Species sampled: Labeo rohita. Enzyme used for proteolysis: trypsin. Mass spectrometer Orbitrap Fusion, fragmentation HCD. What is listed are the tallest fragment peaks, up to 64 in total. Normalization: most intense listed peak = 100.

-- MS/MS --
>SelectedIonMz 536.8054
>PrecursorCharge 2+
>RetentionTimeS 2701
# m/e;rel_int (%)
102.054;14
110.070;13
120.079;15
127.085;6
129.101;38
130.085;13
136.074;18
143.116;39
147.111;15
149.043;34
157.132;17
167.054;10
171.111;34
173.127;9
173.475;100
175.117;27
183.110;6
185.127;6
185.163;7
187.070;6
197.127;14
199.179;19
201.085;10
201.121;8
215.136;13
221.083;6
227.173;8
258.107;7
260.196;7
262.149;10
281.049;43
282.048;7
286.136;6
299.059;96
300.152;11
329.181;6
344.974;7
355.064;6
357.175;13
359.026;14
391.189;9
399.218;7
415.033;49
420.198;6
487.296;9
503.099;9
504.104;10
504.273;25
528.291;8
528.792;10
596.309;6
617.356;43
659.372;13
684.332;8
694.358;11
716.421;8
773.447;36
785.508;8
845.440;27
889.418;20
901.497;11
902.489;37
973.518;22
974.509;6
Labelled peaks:
102.054: E immonium
143.116: a2
171.111: b2
175.117: y1
258.107: internal AEG
262.149: y2
286.136: internal EGV
300.152: b3
329.181: a4
357.175: b4
391.189: y3
399.218: internal EGVI
504.273: y4
528.291: precursor-NH3++
528.792: precursor-NH3++ isotope
617.356: y5
716.421: y6
773.447: y7
902.489: y8
973.518: y9
Hits:
1. VAEGVIIESR (0.99)
Chemical formula: C46H81N13O16 | Calculated monoisotopic mass: 1071.5924 Da | Precursor error: +3.6 ppm | Backbone bonds with an ion: 9 of 9 | Observed mass: 1071.596 Da | Residues whose order the peaks leave open: none